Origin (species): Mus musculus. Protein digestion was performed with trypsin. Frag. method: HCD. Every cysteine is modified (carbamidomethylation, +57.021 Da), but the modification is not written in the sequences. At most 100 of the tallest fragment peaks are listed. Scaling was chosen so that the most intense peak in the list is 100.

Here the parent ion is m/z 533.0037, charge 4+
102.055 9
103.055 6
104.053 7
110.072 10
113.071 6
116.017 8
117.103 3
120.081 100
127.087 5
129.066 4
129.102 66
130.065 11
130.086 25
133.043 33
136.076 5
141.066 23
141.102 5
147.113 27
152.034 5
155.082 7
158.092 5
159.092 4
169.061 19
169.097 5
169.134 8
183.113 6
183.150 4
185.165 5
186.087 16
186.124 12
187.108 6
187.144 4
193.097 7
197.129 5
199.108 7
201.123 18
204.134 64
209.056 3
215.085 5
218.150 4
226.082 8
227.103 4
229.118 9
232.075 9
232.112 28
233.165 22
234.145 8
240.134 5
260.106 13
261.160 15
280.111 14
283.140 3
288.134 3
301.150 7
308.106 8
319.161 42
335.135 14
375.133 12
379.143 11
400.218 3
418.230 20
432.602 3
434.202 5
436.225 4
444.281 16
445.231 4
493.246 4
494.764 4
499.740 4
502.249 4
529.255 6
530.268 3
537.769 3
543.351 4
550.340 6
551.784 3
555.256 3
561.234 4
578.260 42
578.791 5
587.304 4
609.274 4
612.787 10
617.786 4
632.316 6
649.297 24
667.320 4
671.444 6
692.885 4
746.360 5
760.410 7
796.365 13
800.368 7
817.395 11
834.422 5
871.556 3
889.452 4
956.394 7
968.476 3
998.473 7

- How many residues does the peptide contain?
  Residue count: 18.

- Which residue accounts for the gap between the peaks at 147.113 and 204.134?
  The distance between the peaks is 57.021, which fits the residue mass of glycine (G), 57.021.

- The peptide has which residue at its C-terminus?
  Lysine (K)

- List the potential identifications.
  ANSTRTWKEVCFACVDGK, near certain, 99%

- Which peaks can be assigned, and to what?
  y1 = 147.113, y2 = 204.134, y3 = 319.161, y4 = 418.230, y5 = 578.260, y6 = 649.297, y7 = 796.365, y8 = 956.394, y13(2+) = 800.368, b2 = 186.087, b5 = 530.268, b7 = 817.395, b9(2+) = 537.769, b10(2+) = 587.304, b11(2+) = 667.320, y1-18 = 129.102, y1-17 = 130.086, y2-18 = 186.124, y2-17 = 187.108, y3-18 = 301.150, y4-18 = 400.218, y5-17 = 561.234, b2-17 = 169.061, b9-17(2+) = 529.255, b10-17(2+) = 578.791, a2 = 158.092, internal-EV-28 = 201.123, internal-EV = 229.118, internal-AC = 232.075, internal-VC-28 = 232.112, internal-VC = 260.106, internal-CF-28 = 280.111, internal-TW = 288.134, internal-CF = 308.106, internal-CVD = 375.133, internal-CFA = 379.143, imm E = 102.055, imm F = 120.081, imm C(cam) = 133.043, imm W = 159.092
Probable second peptide in the scan: ENGPVVETVKVPLSK (3+), giving y2 = 234.145, y4 = 444.281, y5 = 543.351, y6 = 671.444, y8 = 871.556